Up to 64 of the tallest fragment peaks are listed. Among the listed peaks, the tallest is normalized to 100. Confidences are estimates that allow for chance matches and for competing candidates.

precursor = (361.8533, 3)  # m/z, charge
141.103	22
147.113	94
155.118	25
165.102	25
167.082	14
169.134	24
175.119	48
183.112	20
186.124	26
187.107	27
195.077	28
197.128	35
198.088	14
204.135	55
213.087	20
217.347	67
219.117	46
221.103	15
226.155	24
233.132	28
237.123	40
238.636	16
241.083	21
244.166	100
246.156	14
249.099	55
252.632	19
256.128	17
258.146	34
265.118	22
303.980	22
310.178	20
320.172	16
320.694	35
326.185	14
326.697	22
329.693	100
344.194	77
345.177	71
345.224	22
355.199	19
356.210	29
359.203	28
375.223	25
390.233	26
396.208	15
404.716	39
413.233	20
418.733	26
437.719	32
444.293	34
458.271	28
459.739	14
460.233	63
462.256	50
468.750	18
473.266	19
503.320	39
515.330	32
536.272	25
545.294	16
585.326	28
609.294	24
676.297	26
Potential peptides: {"EENAHLSVGK": 0.99}
Elemental formula: C45H74N14O17
Monoisotopic mass: 1082.5356 Da
Precursor error: +2.2 ppm
Matched intensity: 21%
Cleavages seen: 7 of 9
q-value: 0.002
From protein: Uncharacterized protein (IFI16, A0A3Q1MUY5)
Fragment matches: y1+ = 147.113 | y2+ = 204.135 | y4+ = 390.233 | y5+ = 503.320 | y6++ = 320.694 | y7++ = 356.210 | y8++ = 413.233 | y2-H2O+ = 186.124 | y2-NH3+ = 187.107 | y8-NH3++ = 404.716 | y9-H2O++ = 468.750 | b2-H2O+ = 241.083

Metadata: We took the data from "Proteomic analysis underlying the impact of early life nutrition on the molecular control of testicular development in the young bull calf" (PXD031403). The sample comes from Bos taurus. The digesting enzyme was trypsin. Instrument used: Q Exactive. Fragmentation used: HCD.